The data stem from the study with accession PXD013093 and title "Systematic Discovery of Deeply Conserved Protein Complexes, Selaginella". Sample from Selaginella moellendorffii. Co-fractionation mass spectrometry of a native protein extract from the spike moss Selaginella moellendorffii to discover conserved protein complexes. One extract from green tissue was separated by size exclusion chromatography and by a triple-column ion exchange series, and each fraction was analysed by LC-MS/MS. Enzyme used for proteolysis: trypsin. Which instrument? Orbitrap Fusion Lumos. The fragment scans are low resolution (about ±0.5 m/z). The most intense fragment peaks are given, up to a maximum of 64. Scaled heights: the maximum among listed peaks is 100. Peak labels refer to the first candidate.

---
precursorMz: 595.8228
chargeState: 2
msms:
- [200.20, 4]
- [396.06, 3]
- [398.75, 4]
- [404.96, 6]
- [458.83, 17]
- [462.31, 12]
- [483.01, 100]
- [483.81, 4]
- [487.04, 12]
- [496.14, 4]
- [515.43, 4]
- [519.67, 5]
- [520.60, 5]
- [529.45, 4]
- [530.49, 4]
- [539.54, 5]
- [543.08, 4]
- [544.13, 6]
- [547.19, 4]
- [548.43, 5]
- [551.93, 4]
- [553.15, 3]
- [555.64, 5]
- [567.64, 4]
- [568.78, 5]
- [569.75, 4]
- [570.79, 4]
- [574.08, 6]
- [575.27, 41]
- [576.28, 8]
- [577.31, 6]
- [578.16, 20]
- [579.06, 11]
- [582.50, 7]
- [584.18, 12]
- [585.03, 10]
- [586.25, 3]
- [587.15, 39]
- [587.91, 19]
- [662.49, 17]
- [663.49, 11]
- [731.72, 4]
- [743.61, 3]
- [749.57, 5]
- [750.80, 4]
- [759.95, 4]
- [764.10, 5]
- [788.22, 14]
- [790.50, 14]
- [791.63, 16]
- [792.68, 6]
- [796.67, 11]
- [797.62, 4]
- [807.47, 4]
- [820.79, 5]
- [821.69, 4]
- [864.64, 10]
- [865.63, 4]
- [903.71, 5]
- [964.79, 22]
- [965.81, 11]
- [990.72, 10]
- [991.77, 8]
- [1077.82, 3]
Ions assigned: 575.27 (y5), 662.49 (y6 +S), 790.50 (y7 +Q), 990.72 (y9 +SL), 539.54 (y10^2+ +S), 529.45 (b5), 487.04 (y9-H2O^2+), 587.15 (prec-H2O^2+), 576.28 (y5 iso1)
Proposed sequence: ISSLQSDTALR 99%
Modified residues: none
Calculated mass: 1189.6303 Da
Matched intensity: 24%
Backbone bonds with an ion: 5 of 10
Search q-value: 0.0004
Taxon: Selaginella moellendorffii
Residues whose order the peaks leave open: S3-L4, D7-R11